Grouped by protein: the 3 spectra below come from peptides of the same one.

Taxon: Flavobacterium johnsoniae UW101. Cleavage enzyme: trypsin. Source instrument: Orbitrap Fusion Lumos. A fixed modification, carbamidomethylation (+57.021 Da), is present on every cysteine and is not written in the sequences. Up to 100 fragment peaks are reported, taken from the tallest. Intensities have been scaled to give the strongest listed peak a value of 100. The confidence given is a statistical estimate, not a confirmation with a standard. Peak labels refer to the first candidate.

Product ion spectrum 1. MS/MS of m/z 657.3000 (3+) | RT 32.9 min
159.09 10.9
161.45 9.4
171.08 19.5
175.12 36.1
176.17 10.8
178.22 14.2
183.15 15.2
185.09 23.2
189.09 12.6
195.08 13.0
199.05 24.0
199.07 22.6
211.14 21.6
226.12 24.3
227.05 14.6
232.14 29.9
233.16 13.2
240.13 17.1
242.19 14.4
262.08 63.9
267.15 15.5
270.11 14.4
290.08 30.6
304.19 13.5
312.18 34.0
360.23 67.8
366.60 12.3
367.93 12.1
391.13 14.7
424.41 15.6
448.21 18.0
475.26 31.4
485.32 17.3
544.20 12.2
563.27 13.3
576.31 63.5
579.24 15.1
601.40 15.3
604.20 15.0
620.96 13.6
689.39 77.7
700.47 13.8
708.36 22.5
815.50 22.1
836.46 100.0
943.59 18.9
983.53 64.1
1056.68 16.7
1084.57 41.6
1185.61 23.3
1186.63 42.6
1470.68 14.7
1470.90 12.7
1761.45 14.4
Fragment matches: 360.23 = y3 +GRK, 475.26 = y4 +D, 576.31 = y5 +T, 689.39 = y6 +L, 836.46 = y7 +F, 983.53 = y8 +F, 1084.57 = y9 +T, 1185.61 = y10 +T, 290.08 = b2 +CE, 391.13 = b3 +T, 604.20 = b6-H2O, 262.08 = a2, 171.08 = internal TS-H2O, 189.09 = internal TS
Suggested sequence: CETSGSYTTFFLTDGRK, 0.99

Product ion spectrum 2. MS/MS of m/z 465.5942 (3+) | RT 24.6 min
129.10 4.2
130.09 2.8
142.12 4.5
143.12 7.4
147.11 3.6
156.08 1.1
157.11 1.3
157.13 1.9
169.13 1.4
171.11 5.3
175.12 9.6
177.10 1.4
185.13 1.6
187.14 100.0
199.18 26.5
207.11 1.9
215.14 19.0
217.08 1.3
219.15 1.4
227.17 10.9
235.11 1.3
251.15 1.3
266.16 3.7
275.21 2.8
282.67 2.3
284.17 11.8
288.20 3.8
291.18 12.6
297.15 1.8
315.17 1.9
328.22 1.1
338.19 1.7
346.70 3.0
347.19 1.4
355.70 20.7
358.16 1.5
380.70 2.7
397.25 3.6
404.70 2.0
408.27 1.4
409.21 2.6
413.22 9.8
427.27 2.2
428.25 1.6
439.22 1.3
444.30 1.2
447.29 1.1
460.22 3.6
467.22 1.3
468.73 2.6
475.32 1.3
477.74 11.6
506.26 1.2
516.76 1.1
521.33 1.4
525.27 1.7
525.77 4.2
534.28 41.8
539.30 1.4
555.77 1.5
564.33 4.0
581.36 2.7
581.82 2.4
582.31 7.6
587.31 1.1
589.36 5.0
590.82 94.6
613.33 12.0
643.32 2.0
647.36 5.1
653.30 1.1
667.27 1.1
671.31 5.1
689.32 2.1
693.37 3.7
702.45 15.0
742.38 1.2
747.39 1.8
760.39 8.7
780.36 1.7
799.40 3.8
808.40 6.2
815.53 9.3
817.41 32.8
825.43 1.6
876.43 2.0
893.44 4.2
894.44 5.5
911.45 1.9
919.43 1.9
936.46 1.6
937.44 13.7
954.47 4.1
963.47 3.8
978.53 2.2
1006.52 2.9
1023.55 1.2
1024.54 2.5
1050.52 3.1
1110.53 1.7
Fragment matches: 175.12 = y1 +R, 288.20 = y2 +L, 444.30 = y3 +R, 581.36 = y4 +H, 291.18 = y4²⁺, 355.70 = y5²⁺ +E, 825.43 = y6 +D, 413.22 = y6²⁺, 954.47 = y7 +E, 477.74 = y7²⁺, 534.28 = y8²⁺ +I, 590.82 = y9²⁺ +I, 647.36 = y10²⁺ +I, 215.14 = b2 +TI, 328.22 = b3 +I, 157.11 = y1-H2O, 427.27 = y3-NH3, 564.33 = y4-NH3, 282.67 = y4-NH3²⁺, 693.37 = y5-NH3, 346.70 = y5-H2O²⁺, 347.19 = y5-NH3²⁺, 808.40 = y6-NH3, 404.70 = y6-NH3²⁺, 936.46 = y7-H2O, 937.44 = y7-NH3, 468.73 = y7-H2O²⁺, 1050.52 = y8-NH3, 525.27 = y8-H2O²⁺, 525.77 = y8-NH3²⁺, 581.82 = y9-H2O²⁺, 582.31 = y9-NH3²⁺, 187.14 = a2, 358.16 = internal IED
Suggested sequence: TIIIEDEHRLR, 0.99
Likely interfering peptide: ILINSLKK (2+, m/z 464.81): 147.11 = y1, 227.17 = b2, 275.21 = y2, 475.32 = y4, 589.36 = y5, 702.45 = y6, 815.53 = y7

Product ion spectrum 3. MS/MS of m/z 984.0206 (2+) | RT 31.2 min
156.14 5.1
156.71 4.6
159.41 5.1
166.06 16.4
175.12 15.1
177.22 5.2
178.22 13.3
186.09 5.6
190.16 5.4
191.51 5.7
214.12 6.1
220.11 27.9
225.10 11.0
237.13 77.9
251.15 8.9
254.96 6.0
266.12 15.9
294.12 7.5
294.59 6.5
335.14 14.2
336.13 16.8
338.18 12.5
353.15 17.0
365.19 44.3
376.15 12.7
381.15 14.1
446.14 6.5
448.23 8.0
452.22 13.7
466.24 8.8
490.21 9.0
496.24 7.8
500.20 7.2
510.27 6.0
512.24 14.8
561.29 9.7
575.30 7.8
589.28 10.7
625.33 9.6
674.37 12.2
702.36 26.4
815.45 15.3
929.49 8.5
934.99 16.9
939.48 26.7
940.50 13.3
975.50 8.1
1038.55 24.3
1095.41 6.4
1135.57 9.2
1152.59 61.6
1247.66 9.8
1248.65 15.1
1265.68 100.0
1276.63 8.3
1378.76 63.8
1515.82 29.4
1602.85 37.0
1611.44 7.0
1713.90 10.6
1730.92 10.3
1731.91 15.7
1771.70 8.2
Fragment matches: 175.12 = y1 +R, 512.24 = y4 +SYS, 625.33 = y5 +L, 939.48 = y8 +NSI, 1038.55 = y9 +V, 1152.59 = y10 +N, 1265.68 = y11 +I, 1378.76 = y12 +L, 1515.82 = y13 +H, 1602.85 = y14 +S, 1730.92 = y15 +Q, 237.13 = b2 +VH, 365.19 = b3 +Q, 452.22 = b4 +S, 589.28 = b5 +H, 702.36 = b6 +L, 815.45 = b7 +I, 929.49 = b8 +N, 1135.57 = y10-NH3, 1247.66 = y11-H2O, 1248.65 = y11-NH3, 1713.90 = y15-NH3, 561.29 = a5, 674.37 = a6, 975.50 = precursor-NH3²⁺, 214.12 = internal NV, 225.10 = internal SH, 251.15 = internal HL, 266.12 = internal HQ, 335.14 = internal HQS-H2O, 338.18 = internal SHL, 353.15 = internal HQS, 490.21 = internal HQSH, 1731.91 = y15 13C
Suggested sequence: VHQSHLINVNSILSYSR, 0.99

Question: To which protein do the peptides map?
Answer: Two component transcriptional regulator, LytTR family (Fjoh_3976, A5FCT4).

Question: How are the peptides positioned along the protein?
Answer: TIIIEDEHRLR (5-15), CETSGSYTTFFLTDGRK (163-179), VHQSHLINVNSILSYSR (201-217).

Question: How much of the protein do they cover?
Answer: The covered part amounts to 45 of 247 residues (18%).